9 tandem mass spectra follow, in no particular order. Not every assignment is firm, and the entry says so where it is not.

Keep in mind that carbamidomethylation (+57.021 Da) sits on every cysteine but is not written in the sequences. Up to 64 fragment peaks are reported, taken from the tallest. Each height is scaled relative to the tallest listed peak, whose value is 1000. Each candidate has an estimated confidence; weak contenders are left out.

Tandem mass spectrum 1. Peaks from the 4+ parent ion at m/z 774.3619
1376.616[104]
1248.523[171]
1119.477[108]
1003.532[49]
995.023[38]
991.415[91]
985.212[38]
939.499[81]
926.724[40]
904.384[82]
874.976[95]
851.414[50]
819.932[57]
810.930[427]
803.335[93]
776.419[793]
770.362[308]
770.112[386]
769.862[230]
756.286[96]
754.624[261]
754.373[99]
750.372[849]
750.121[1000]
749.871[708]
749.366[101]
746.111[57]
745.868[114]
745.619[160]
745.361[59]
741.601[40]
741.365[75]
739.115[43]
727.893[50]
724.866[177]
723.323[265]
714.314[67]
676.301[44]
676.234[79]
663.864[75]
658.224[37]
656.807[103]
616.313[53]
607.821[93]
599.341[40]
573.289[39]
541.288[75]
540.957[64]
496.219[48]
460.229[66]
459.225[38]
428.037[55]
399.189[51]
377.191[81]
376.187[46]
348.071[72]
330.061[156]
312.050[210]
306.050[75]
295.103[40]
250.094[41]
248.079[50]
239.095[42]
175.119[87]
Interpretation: no confident match
Observed mass: 3093.418 Da

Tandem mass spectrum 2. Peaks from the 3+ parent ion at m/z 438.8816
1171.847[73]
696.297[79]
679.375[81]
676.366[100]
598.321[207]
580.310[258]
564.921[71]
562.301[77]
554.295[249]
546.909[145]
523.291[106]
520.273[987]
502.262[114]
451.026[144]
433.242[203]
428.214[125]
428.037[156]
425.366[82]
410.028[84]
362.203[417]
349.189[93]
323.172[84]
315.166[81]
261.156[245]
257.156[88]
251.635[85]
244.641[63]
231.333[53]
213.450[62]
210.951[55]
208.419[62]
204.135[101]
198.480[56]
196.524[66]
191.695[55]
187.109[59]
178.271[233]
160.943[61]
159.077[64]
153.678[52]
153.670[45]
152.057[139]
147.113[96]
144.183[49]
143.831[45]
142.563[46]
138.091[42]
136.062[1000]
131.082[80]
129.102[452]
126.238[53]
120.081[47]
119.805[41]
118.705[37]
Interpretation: KETS(ph)IGVSATGGK (confidence 70%); else KET(ph)SIGVSATGGK (confidence 25%)
Localization is not certain.
Observed mass: 1313.623 Da
Assignments for the leading candidate:
129.102: y1-H2O
131.082: y3 2+
147.113: y1
187.109: y2-NH3
204.135: y2
251.635: y6-H2O 2+
261.156: y3
315.166: internal GVSA
362.203: y4
428.214: b4-H3PO4
433.242: y5
502.262: y6-H2O
520.273: y6
598.321: b6-H3PO4
676.366: y8
696.297: b6

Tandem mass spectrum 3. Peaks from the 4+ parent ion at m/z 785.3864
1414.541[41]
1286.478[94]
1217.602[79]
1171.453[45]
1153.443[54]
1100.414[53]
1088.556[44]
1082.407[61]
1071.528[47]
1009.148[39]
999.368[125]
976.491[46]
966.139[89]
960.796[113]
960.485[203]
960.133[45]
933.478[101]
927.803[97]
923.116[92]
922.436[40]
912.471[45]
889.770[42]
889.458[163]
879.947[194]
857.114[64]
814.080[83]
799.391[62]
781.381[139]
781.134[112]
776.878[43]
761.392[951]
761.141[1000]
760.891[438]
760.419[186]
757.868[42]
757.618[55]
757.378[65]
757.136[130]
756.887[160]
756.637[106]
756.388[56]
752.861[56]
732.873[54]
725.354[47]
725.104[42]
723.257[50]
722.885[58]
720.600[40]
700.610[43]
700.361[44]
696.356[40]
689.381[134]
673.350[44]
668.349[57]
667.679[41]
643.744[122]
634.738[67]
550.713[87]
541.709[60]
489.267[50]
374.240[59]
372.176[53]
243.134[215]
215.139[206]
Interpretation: LEETKES(ph)LQNKGQEVKEQAEASIDNLK (confidence 80%); else LEET(ph)KESLQNKGQEVKEQAEASIDNLK (confidence 20%)
Localization is not certain.
Observed mass: 3137.516 Da
Assignments for the leading candidate:
215.139: a2
243.134: b2
372.176: b3
374.240: y3
489.267: y4
667.679: y18 3+
673.350: y12 2+
689.381: y6
722.885: y13 2+
760.419: y7
760.891: precursor-H3PO4 4+
761.141: precursor-H3PO4 4+ 13C
761.392: precursor-H3PO4 4+ 13C2
781.134: precursor-NH3 4+
781.381: precursor-NH3 4+ 13C
879.947: y16 2+
889.458: y8
912.471: b8-H3PO4
922.436: b24 3+
923.116: y24 3+
966.139: y25 3+
1009.148: y26 3+
1071.528: y10-NH3
1088.556: y10
1217.602: y11

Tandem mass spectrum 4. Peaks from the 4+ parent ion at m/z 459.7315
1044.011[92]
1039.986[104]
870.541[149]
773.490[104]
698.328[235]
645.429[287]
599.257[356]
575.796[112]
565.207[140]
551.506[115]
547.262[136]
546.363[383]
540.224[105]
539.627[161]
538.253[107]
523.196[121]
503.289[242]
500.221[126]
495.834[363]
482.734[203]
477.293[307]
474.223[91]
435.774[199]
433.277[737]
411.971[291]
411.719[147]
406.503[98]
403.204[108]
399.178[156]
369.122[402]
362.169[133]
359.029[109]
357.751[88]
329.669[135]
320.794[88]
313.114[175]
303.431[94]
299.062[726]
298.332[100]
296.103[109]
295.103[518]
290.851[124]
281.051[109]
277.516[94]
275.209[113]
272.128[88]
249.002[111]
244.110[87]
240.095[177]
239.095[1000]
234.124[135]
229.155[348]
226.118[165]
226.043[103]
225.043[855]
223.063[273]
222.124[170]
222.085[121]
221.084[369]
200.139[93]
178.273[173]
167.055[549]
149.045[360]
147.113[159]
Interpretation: NFHAEVST(ph)PQVLSAKK (confidence 90%); else NFHAEVS(ph)TPQVLSAKK (confidence 10%)
Localization is not certain.
Matched intensity: 26%
Observed mass: 1834.897 Da
Assignments for the leading candidate:
147.113: y1
234.124: a2
244.110: b2-H2O
275.209: y2
290.851: y8 3+
399.178: b3
433.277: y4
435.774: y8 2+
477.293: y9-H3PO4 2+
546.363: y5
547.262: b10-H3PO4 2+
599.257: b5
645.429: y6
698.328: b6
773.490: y7
870.541: y8

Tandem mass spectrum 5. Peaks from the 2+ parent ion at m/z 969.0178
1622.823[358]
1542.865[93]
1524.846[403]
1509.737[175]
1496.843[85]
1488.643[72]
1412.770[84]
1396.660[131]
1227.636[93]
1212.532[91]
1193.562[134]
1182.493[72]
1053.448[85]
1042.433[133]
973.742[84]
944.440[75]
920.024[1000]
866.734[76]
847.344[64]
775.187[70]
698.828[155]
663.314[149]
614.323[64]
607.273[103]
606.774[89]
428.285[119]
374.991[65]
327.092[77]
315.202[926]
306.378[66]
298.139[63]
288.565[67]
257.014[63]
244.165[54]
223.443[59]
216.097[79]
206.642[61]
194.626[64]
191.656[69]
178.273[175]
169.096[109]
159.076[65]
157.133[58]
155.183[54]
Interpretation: no peptide assigned
Observed mass: 1936.021 Da

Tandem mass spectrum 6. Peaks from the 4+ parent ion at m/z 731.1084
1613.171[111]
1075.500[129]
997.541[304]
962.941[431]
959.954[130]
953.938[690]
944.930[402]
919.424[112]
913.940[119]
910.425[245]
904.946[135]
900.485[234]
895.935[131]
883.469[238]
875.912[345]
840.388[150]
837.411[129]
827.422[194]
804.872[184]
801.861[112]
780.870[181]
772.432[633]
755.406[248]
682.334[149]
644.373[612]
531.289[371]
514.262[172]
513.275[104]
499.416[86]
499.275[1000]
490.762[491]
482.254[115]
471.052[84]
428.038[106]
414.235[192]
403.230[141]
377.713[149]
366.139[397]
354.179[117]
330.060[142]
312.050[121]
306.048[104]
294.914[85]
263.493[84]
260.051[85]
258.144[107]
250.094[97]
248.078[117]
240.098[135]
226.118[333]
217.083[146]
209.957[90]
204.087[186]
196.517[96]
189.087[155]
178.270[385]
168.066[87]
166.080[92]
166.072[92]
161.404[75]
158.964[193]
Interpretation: no reliable match
Observed mass: 2920.404 Da

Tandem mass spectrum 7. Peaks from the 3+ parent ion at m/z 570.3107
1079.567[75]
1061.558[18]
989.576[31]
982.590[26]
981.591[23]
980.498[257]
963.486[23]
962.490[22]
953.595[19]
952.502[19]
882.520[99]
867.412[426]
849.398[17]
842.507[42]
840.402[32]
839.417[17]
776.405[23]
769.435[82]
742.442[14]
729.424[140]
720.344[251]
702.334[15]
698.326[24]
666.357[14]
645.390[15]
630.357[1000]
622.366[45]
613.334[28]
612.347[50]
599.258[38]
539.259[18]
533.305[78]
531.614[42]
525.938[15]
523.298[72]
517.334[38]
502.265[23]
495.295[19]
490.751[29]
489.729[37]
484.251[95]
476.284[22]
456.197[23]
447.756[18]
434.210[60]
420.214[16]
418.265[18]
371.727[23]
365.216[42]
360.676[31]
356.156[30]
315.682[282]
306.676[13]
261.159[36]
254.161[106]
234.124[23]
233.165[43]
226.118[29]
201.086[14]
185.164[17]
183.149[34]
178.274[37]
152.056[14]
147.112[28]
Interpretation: RPTS(ph)VVFIVPGSNKK (confidence 65%); else RPT(ph)SVVFIVPGSNKK (confidence 35%)
Localization is not certain.
Observed mass: 1707.910 Da
Assignments for the leading candidate:
147.112: y1
233.165: internal FI-CO
254.161: b2
261.159: internal FI
306.676: y6-H2O 2+
315.682: y6 2+
356.156: internal PGSN
360.676: b6 2+
365.216: y7 2+
434.210: b7 2+
476.284: y4
484.251: internal PGSNK
490.751: b8 2+
495.295: y9 2+
523.298: b5-H3PO4
533.305: y5
612.347: y6-H2O
613.334: y6-NH3
622.366: b6-H3PO4
630.357: y6
702.334: b6-H2O
720.344: b6
729.424: y7
769.435: b7-H3PO4
839.417: a7
842.507: y8
849.398: b7-H2O
867.412: b7
882.520: b8-H3PO4
952.502: a8
962.490: b8-H2O
963.486: b8-H2O 13C
980.498: b8
981.591: b9-H3PO4
982.590: b9-H3PO4 13C
989.576: y9
1061.558: b9-H2O
1079.567: b9

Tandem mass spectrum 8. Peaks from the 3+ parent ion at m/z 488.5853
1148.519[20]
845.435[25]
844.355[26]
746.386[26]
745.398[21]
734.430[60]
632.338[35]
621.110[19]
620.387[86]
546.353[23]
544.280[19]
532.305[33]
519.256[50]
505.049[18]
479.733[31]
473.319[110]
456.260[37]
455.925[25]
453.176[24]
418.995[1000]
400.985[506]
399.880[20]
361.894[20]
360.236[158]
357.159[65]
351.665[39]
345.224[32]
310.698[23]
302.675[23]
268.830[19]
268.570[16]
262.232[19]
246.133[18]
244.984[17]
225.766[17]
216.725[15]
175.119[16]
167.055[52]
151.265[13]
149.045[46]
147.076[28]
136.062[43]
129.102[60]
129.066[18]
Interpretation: SSKS(ph)FLNFIGRK (confidence 90%)
Matched intensity: 25%
Observed mass: 1462.734 Da
Assignments:
129.102: y1-H2O
147.076: a2
310.698: y5 2+
360.236: y3
455.925: precursor-H3PO4 3+
456.260: precursor-H3PO4 3+ 13C
473.319: y4
519.256: b5-H3PO4
532.305: y9-H3PO4 2+
620.387: y5
632.338: b6-H3PO4
734.430: y6
746.386: b7-H3PO4
844.355: b7

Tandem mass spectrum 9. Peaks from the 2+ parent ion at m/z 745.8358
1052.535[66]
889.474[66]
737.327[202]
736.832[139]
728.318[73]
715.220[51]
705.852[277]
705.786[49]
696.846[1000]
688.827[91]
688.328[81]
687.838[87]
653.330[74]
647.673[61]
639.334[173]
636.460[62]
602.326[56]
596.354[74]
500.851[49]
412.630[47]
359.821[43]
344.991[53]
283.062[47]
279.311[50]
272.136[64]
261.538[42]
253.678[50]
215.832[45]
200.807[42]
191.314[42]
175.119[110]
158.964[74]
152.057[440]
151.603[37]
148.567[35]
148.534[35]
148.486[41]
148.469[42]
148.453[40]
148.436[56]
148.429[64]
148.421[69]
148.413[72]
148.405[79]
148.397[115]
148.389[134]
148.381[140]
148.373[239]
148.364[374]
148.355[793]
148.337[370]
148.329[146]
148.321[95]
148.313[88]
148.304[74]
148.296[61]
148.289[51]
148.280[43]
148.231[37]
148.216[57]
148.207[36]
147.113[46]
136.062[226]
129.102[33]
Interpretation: DRS(ph)YTSVAELNR (confidence 95%)
Matched intensity: 27%
Observed mass: 1489.657 Da
Assignments:
175.119: y1
272.136: b2
602.326: y5
639.334: y11-H3PO4 2+
688.328: y11 2+
688.827: y11 2+ 13C
696.846: precursor-H3PO4 2+
736.832: precursor-H2O 2+
737.327: precursor-NH3 2+
889.474: y8
1052.535: y9

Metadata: Organisms in this study: Saccharomyces cerevisiae and Homo sapiens. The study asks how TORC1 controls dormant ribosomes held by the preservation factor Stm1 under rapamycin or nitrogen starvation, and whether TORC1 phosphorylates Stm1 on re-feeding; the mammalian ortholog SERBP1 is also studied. Analysis was carried out on Orbitrap Fusion Lumos.